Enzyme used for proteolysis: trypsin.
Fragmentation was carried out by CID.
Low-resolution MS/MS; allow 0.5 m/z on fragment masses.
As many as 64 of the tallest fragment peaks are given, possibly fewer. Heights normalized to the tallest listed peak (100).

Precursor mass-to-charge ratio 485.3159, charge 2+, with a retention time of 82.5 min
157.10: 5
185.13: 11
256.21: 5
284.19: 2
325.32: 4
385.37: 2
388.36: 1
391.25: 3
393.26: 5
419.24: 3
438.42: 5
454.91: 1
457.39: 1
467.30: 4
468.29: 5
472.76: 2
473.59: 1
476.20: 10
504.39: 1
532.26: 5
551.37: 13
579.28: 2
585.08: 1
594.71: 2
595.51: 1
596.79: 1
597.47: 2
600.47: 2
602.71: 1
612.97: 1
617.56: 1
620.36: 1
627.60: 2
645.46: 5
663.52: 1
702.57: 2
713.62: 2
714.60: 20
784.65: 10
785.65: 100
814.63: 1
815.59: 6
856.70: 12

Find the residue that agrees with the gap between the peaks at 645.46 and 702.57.
Here the gap is 57.11, a match for glycine (G) with its residue mass of 57.02.

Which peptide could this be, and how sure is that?
LAAYIIGIK(+8), 99%

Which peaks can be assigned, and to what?
a2 at 157.10 | b2 at 185.13 | b3 at 256.21 | y3 at 325.32 | a4 at 391.25 | y7^2+ at 393.26 | b4 at 419.24 | y4 at 438.42 | prec-18^2+ at 476.20 | b5 at 532.26 | y5 at 551.37 | b6-18 at 627.60 | b6 at 645.46 | b7 at 702.57 | y6 at 714.60 | y7 at 785.65 | b8 at 815.59 | y8 at 856.70

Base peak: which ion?
That's y7 at m/z 785.65, in other words the last 7 residues (AYIIGIK), charge 1+.